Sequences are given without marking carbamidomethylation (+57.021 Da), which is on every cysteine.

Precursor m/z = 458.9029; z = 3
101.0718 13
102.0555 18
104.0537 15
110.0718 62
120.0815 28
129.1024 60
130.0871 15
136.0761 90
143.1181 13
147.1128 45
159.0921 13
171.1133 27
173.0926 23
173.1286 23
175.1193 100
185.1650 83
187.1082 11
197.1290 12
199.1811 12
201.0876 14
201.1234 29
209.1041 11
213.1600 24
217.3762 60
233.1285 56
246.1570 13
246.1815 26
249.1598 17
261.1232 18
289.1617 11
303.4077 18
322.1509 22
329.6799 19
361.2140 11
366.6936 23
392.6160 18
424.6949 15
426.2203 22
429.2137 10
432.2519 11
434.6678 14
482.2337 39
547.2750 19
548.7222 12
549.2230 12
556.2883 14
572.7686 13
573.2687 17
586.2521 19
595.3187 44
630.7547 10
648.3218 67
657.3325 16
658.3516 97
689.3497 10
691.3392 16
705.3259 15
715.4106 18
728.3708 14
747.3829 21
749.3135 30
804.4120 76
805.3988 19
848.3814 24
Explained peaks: y1 +R 175.1193, y3 +GG 289.1617, y4 +H 426.2203, y5 +C 586.2521, y6 +Y 749.3135, y7 +V 848.3814, y7^2 424.6949, b2 +VI 213.1600, y10-18^2 572.7686, a2 185.1650, imm(Q) 101.0718, imm(H) 110.0718, imm(Y) 136.0761, y10-18^2 iso1 573.2687
Best candidate: VIQSVVYCHGGR - confident
Formula: C59H95N19O17S
Share of listed intensity explained: 30%
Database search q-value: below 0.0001
Source protein: Long-chain-fatty-acid--CoA ligase 6 (ACSL6, Q9UKU0)
Species: Homo sapiens
Observed mass: 1373.687 Da
Order not fixed by the main ion series: V1-I2, Q3-V5

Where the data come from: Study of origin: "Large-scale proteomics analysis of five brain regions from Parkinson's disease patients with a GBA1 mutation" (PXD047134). Species of origin: Homo sapiens. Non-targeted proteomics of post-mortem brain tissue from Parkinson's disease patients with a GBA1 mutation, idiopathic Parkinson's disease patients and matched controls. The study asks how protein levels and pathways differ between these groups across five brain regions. Experimental condition: material: brain tissue; clinical group: idiopathic Parkinson's disease. Proteins were subjected to digestion with trypsin. Recorded with HCD fragmentation (instrument: Q Exactive HF).